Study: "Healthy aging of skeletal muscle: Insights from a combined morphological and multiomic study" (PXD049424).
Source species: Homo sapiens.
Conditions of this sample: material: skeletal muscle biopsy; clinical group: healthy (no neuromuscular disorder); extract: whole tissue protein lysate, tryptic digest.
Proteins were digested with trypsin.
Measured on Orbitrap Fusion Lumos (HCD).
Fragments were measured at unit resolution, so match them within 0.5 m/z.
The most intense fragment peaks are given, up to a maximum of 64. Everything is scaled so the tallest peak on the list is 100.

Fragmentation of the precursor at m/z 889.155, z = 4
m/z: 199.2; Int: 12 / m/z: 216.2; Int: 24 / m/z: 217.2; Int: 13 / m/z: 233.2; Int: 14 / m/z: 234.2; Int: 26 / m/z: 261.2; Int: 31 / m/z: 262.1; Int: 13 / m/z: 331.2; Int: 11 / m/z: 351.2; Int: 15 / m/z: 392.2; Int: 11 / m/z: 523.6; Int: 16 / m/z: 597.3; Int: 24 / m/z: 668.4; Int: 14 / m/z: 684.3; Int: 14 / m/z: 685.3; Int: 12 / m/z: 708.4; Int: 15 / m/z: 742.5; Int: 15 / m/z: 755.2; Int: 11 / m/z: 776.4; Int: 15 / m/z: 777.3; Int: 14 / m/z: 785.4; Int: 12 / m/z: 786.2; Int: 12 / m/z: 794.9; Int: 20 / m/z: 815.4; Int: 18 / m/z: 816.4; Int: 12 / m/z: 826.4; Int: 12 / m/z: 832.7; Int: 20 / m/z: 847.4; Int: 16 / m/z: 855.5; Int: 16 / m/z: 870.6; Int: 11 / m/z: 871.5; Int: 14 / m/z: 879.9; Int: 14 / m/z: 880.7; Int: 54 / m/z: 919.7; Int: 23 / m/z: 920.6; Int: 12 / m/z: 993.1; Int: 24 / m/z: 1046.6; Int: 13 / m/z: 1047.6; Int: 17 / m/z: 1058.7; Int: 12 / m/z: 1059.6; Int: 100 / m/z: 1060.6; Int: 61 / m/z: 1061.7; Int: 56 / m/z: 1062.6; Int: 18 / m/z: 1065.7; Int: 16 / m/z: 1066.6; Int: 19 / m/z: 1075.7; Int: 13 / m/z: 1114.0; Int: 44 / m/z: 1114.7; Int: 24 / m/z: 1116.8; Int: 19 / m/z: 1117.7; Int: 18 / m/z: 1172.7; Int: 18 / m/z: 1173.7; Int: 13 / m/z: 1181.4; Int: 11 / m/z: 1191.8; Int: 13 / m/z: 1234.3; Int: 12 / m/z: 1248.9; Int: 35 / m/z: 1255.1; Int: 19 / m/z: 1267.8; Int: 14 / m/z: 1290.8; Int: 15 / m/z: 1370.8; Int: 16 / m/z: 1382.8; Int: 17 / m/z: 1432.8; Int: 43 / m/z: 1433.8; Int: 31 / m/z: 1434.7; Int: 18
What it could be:
* SKDSEHYKAFEDAAEEFHPYIPFFATFDSK (prob. 90%)
Chemical formula: C166H225N37O51
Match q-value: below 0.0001
Protein match: Calsequestrin-1 (CASQ1, P31415)
Organism: Homo sapiens
Stretches of unproven order: S1-K2, S4-H6, K8-A9, F10-E11, D12-A13, A14-E16, P19-Y20, P22-F23, T26-D28, S29-K30
Fragment ions:
1059.6	y9
1060.6	y9 M+1
1114.0	y28^3+
1432.8	y12
1433.8	y12 M+1
234.2	y2
216.2	b2
597.3	y5
993.1	b17^2+
919.7	b16^2+
832.7	b21^3+
1116.8	y19^2+
815.4	y7
1172.7	y10
847.4	b7
684.3	b6
668.4	y6
1173.7	y10 M+1
1046.6	b9
1191.8	b20^2+
785.4	y13^2+
816.4	y7 M+1
199.2	b2-17
755.2	b13^2+
331.2	b3